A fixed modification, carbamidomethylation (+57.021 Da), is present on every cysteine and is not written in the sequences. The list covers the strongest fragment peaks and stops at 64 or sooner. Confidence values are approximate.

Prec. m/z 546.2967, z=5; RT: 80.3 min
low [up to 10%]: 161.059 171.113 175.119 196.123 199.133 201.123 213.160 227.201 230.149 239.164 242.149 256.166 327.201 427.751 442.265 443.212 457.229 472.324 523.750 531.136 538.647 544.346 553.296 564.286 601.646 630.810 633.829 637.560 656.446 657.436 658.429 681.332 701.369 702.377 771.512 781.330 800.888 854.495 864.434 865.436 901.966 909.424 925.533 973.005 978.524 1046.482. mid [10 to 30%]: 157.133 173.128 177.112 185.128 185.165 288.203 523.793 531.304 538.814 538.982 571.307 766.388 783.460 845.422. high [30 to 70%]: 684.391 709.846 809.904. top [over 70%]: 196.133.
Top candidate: KVDVEIVAALASLGTTIHKMCSDLR (very strong, 99%)
PTMs: only the fixed ones; Theoretical neutral mass: 2726.4459 Da; Error: +0.4 ppm; Bonds covered: 17 of 24; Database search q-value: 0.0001; Species: Drosophila melanogaster; Measured neutral mass: 2726.447 Da; Order taken from the database: K1-V4, T16-I17, M20-D23
Assigned peaks:
internal AL-CO 157.133
internal VA 171.113
internal SL-CO 173.128
y1 175.119
internal AL 185.128
internal IV-CO 185.165
internal SL 201.123
internal IV 213.160
internal VAA 242.149
internal AAL 256.166
y2 288.203
internal AALA 327.201
b8++ 427.751
b4 442.265
internal VDVE 443.212
internal DVEI 457.229
y8++ 523.750
b5-H2O 553.296
b5 571.307
y16+++ 601.646
y10++ 630.810
y11++ 681.332
b6 684.391
y12++ 709.846
y13++ 766.388
y6 781.330
b7 783.460
y14++ 809.904
y15++ 845.422
b8 854.495
y16++ 901.966
y7 909.424
b9 925.533
y18++ 973.005
y8 1046.482

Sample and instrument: Sample source (organism): Drosophila melanogaster. TurboID proximity labeling in Drosophila ovaries was used to map the proximal proteome of the piRNA biogenesis endoribonuclease Zucchini (Zuc). Biotinylated peptides from ovaries expressing Zuc-TurboID were compared with a control TurboID construct, here a nuclear export signal (NES) TurboID. Proteins were digested with trypsin. Run on Orbitrap Eclipse, fragmented with HCD.